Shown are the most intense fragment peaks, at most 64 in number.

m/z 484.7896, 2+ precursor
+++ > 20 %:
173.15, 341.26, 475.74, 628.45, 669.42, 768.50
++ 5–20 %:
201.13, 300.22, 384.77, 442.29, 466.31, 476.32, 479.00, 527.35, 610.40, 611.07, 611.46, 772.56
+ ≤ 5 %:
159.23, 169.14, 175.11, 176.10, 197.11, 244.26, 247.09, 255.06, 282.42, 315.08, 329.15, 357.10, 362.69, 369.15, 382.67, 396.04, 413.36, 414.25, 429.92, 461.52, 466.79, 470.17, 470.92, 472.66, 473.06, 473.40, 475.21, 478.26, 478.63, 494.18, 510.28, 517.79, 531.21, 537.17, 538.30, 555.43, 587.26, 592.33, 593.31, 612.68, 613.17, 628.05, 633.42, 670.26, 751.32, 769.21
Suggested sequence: SLVNLTPPK - secure
Elemental formula: C44H77N11O13 | Protein match: U-box domain-containing protein (AB1Y20_011561, A0AB34IGV7) | Stretches of unproven order: S1-L2, P8-K9
Identified fragments: 244.26 y2 | 341.26 y3 | 442.29 y4 | 555.43 y5 | 669.42 y6 | 768.50 y7 | 384.77 y7²⁺ | 201.13 b2 | 300.22 b3 | 414.25 b4 | 527.35 b5 | 628.45 b6 | 510.28 b5-NH3 | 610.40 b6-H2O | 173.15 a2 | 475.74 p-H2O²⁺ | 670.26 y6 M+1

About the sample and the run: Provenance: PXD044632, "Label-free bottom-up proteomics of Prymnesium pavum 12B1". Sample organism: Prymnesium parvum. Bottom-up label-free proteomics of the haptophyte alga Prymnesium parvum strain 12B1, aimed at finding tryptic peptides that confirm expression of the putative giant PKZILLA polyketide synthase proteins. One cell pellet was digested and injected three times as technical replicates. Protein cleavage by trypsin. The peptide ions were fragmented by CID; the mass spectrometer was Orbitrap Fusion. MS2 resolution: low (0.5 m/z tolerance).